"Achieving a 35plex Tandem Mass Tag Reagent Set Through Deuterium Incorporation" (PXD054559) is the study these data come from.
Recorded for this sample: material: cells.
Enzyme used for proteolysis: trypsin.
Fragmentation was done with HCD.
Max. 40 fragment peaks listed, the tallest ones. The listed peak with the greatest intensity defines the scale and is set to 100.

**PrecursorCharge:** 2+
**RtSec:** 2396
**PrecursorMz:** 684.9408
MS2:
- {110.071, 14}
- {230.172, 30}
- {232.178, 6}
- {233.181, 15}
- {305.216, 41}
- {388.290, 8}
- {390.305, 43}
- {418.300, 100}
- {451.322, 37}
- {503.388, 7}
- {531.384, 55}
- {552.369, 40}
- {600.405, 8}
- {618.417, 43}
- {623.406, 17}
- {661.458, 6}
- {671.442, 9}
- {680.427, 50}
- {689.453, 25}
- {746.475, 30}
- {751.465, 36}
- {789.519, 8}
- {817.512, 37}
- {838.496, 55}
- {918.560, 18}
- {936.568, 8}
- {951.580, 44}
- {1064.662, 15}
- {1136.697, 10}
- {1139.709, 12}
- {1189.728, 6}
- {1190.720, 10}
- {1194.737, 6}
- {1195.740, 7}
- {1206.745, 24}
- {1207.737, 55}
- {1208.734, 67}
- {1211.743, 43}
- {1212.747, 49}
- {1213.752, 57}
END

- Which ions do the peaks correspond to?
  451.322: y(1) +K[TMTpro], 552.369: y(2) +T, 623.406: y(3) +A, 680.427: y(4) +G, 751.465: y(5) +A, 838.496: y(6) +S, 951.580: y(7) +L, 418.300: b(1) +[TMTpro]-L, 531.384: b(2) +L, 618.417: b(3) +S, 689.453: b(4) +A, 746.475: b(5) +G, 817.512: b(6) +A, 918.560: b(7) +T, 600.405: b(3)-H2O, 671.442: b(4)-H2O, 390.305: a(1), 503.388: a(2), 661.458: a(4), 789.519: a(6), 305.216: tag ion

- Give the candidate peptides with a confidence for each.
  [TMTpro]-LLSAGATK[TMTpro] [0.99]

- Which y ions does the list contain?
  y1, y2, y3, y4, y5, y6 and y7.

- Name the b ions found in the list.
  b1, b2, b3, b4, b5, b6 and b7.